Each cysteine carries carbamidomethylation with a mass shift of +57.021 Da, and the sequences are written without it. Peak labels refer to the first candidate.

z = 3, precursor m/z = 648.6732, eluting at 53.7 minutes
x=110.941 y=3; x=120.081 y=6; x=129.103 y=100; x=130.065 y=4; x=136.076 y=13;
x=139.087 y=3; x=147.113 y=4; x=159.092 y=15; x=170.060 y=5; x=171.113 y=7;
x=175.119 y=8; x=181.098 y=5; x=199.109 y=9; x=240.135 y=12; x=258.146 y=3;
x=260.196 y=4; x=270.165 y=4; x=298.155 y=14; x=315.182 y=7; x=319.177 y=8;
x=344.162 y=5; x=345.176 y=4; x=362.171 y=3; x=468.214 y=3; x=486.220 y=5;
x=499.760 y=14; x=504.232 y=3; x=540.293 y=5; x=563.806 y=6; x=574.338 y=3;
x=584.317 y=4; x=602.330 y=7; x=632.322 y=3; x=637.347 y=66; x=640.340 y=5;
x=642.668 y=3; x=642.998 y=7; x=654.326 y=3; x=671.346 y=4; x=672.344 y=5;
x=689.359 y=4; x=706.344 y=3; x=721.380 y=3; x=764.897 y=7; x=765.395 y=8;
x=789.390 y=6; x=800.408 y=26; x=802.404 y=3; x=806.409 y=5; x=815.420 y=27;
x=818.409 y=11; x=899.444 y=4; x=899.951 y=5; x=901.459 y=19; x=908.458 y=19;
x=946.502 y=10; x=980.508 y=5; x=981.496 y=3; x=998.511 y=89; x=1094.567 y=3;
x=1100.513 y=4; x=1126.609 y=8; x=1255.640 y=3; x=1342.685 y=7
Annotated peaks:
- 175.119: y1+ +R
- 540.293: y4+ +AFF
- 637.347: y5+ +P
- 319.177: y5++
- 800.408: y6+ +Y
- 901.459: y7+ +T
- 998.511: y8+ +P
- 499.760: y8++
- 1126.609: y9+ +K
- 563.806: y9++
- 1255.640: y10+ +E
- 1342.685: y11+ +S
- 721.380: y12++ +V
- 764.897: y13++ +S
- 815.420: y14++ +T
- 908.458: y15++ +W
- 315.182: b2+ +KW
- 602.330: b5+ +TSV
- 689.359: b6+ +S
- 818.409: b7+ +E
- 946.502: b8+ +K
- 980.508: y8-H2O+
- 806.409: y14-H2O++
- 899.951: y15-NH3++
- 298.155: b2-NH3+
- 584.317: b5-H2O+
- 574.338: a5+
- 642.668: precursor-H2O+++
- 642.998: precursor-NH3+++
- 171.113: int(PT-CO)
- 181.098: int(PT-H2O)
- 199.109: int(PT)
- 240.135: int(EK-H2O)
- 258.146: int(EK)
- 344.162: int(PTY-H2O)
- 345.176: int(SEK)
- 362.171: int(PTY)
- 120.081: imm(F)
- 136.076: imm(Y)
- 159.092: imm(W)
- 765.395: y13++ 13C
Possible sequences:
#1 KWTSVSEKPTYPAFFR, 0.99
Mods: none; Elemental formula: C93H134N22O24; Precursor error: +1.9 ppm; Bonds covered: 13 of 15; Protein: Beta-galactosidase (si:dkey-224e22.2, A0A8M3AS61); Location: 540-555; Protein's organism: Danio rerio

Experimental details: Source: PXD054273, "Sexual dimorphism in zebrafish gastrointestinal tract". Sampled organism(s): Danio rerio. Sample conditions: material: gastrointestinal tract. Digestion enzyme: trypsin. Acquisition: HCD on Q Exactive HF.